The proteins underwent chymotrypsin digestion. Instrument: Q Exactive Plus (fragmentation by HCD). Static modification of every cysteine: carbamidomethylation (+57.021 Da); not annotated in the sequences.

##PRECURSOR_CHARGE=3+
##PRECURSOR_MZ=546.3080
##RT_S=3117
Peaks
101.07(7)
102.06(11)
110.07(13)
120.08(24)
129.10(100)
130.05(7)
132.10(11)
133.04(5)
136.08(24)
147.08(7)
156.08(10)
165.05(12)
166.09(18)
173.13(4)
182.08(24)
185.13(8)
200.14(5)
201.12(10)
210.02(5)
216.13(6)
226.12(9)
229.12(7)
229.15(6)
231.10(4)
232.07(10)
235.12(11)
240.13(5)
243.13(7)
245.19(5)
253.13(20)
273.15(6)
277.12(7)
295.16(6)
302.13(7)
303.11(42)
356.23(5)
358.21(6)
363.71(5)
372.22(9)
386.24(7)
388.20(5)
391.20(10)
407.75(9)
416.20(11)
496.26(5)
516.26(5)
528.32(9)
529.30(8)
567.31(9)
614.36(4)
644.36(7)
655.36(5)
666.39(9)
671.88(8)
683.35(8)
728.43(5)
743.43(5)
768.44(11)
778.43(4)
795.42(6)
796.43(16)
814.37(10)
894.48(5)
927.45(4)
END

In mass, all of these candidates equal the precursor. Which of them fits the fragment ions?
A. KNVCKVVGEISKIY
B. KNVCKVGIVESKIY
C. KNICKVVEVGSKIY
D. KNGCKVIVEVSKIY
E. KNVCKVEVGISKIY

Pick C, KNICKVVEVGSKIY. Per candidate, the matched b and y ions number 4 for A, 4 for B, 13 for C, 4 for D and 4 for E.

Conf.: 0.99
Peak assignments: 102.06 [imm. E]; 133.04 [imm. C(cam)]; 136.08 [imm. Y]; 182.08 [y1]; 226.12 [b2-NH3]; 273.15 [int GSK]; 295.16 [y2]; 356.23 [b3]; 363.71 [b6-NH3^2+]; 372.22 [b6^2+]; 386.24 [int GSKI]; 388.20 [int CKV]; 516.26 [b4]; 567.31 [y5]; 644.36 [b5]; 666.39 [y6]; 671.88 [b12^2+]; 728.43 [b13^2+]; 743.43 [b6]; 795.42 [y7]; 894.48 [y8]